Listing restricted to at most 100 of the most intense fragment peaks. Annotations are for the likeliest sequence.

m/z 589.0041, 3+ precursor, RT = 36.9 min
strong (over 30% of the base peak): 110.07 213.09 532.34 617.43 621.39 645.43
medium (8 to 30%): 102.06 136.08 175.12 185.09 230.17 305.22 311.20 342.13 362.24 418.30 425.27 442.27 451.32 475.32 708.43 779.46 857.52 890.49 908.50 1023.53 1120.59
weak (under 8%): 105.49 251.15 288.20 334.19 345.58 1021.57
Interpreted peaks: 102.06: E immonium, 110.07: H immonium, 175.12: y1, 185.09: internal SP, 213.09: internal PD, 251.15: internal HL, 288.20: y2, 305.22: tag ion, 311.20: y5++, 334.19: internal PVH, 342.13: internal PDE, 362.24: b1, 425.27: y3, 475.32: b2, 532.34: b3, 617.43: a4, 621.39: y5, 645.43: b4, 708.43: y6, 779.46: y7, 857.52: b6, 890.49: y8-H2O, 908.50: y8, 1023.53: y9, 1120.59: y10
Candidates, best first:
1. (tmtpro)-GLGLPDEASPVHLR (99%)
Molecular formula: C72[13C]7H130N20[15N]2O23
Theoretical neutral mass: 1763.9855 Da
Matched intensity: 89%
Bonds covered: 12 of 13
Source protein: Phospholipid phosphatase-related protein type 3 (Plppr3, Q7TPB0)
Residues: 418-431
Measured neutral mass: 1763.990 Da
Stretches of unproven order: P10-V11

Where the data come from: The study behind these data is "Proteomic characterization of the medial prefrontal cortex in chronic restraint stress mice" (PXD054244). The specimen is from Mus musculus. Proteolysis was carried out with trypsin. Which instrument? Orbitrap Fusion Lumos.